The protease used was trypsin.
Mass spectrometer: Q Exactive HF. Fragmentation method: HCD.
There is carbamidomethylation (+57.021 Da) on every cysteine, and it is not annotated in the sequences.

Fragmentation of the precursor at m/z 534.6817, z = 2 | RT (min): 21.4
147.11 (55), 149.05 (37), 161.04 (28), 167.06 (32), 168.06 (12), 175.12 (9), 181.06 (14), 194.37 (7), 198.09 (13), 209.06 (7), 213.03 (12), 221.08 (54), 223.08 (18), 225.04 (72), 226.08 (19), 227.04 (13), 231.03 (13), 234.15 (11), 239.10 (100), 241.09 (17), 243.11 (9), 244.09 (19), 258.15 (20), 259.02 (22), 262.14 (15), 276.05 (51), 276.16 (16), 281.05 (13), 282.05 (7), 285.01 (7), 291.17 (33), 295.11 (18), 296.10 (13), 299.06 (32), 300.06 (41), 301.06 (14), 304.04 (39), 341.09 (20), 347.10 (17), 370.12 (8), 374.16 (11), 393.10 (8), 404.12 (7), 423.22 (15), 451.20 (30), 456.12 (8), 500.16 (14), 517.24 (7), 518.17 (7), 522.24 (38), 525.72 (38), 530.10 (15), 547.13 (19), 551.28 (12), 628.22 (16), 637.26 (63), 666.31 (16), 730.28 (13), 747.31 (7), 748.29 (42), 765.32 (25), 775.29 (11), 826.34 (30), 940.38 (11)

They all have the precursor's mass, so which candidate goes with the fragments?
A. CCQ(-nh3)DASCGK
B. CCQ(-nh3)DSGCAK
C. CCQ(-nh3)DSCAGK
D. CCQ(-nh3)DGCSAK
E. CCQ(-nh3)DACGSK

The peptide is CCQ(-nh3)DACGSK (E).

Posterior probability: 0.90
What each peak is: y_1 (147.11) | y_2 (234.15) | y_3 (291.17) | internal-DACG (404.12) | y_4 (451.20) | y_5 (522.24) | b_4-NH3 (530.10) | b_4 (547.13) | y_6 (637.26) | y_7-H2O (730.28) | y_7 (748.29)